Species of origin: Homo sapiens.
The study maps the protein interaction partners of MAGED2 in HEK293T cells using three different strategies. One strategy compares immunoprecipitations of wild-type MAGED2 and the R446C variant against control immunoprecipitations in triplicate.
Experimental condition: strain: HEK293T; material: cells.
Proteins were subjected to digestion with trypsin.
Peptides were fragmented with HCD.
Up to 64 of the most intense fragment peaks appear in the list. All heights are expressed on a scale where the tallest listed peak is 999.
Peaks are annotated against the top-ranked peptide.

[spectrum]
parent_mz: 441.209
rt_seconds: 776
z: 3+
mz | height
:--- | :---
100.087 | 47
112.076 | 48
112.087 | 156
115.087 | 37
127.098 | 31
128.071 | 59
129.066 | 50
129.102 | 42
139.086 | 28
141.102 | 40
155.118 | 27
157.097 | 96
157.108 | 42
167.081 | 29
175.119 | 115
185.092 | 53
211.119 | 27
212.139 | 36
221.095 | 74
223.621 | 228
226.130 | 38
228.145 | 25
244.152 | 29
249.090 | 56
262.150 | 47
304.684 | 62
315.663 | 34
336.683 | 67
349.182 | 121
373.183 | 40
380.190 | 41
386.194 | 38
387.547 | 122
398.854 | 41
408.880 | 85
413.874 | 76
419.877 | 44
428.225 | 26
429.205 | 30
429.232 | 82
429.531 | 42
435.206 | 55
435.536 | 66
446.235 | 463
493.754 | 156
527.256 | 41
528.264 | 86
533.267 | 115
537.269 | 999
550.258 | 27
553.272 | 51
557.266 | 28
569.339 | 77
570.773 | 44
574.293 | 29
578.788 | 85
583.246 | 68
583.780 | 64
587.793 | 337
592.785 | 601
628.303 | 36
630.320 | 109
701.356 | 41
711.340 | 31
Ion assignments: 175.119 (y1), 262.150 (y2), 349.182 (y3), 446.235 (y4), 223.621 (y4^2+), 533.267 (y5), 630.320 (y6), 315.663 (y6^2+), 701.356 (y7), 429.232 (y8^2+), 493.754 (y9^2+), 537.269 (y10^2+), 587.793 (y11^2+), 249.090 (b2), 157.108 (y1-H2O), 428.225 (y4-H2O), 429.205 (y4-NH3), 528.264 (y10-H2O^2+), 578.788 (y11-H2O^2+), 185.092 (b2-CH4SO), 557.266 (b5-CH4SO), 628.303 (b6-CH4SO), 221.095 (a2), 419.877 (p-CH4SO^3+), 435.206 (p-H2O^3+), 435.536 (p-NH3^3+), 228.145 (int RA), 373.183 (int SER), 112.087 (imm. R-NH3)
Match: M[+15.9949]TSERAPSPSSR
Certainty: high
Calculated mass: 1320.6092 Da | Explained intensity: 62% | Bond coverage: 11 of 11 | Source protein: Serine/arginine repetitive matrix protein 2 (SRRM2, Q9UQ35) | Residues: 2419-2430 | Protein's organism: Homo sapiens | Neutral mass: 1320.605 Da | Residues the ladder does not order: none